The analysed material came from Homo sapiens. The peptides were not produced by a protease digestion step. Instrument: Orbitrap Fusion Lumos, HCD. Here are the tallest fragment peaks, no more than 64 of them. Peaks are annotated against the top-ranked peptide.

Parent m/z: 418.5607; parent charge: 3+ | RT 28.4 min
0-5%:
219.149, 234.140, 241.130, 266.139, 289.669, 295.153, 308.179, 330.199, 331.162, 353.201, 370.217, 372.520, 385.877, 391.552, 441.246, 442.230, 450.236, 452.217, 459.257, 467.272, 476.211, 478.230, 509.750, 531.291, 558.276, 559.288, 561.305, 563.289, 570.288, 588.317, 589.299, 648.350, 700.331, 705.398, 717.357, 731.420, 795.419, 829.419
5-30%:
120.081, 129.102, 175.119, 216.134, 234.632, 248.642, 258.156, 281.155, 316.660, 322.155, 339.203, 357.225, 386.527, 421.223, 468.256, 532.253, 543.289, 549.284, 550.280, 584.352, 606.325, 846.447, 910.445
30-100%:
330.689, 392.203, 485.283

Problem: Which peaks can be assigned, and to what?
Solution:
y1 +R 175.119
y2 +M[+15.9949] 322.155
y3 +V 421.223
y4 +Q 549.284
y5 +V 648.350
y6 +F 795.419
y7 +D 910.445
y9^2+ +SK 563.289
b2 +KS 216.134
b4 +KD 459.257
b5 +F 606.325
b6 +V 705.398
b6^2+ 353.201
y2-CH4SO 258.156
y3-CH4SO 357.225
y4-CH4SO 485.283
y4-NH3 532.253
y5-CH4SO 584.352
y6-CH4SO 731.420
y7-CH4SO 846.447
y9-CH4SO^2+ 531.291
b4-H2O 441.246
b4-NH3 442.230
b5-H2O 588.317
b5-NH3 589.299
b5-NH3^2+ 295.153
int. SKD 331.162
int. SKDF 478.230
immonium F 120.081

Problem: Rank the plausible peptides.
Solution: {"KSKDFVQVM[+15.9949]R": 0.99}

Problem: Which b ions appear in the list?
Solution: b2, b4, b5 and b6.

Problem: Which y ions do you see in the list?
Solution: y1, y2, y3, y4, y5, y6, y7 and y9.

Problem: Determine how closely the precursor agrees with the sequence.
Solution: The error is +0.4 ppm, given a calculated m/z of 418.5605.

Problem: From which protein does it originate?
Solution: DNA-dependent protein kinase catalytic subunit (PRKDC, P78527), residues 2416 to 2425.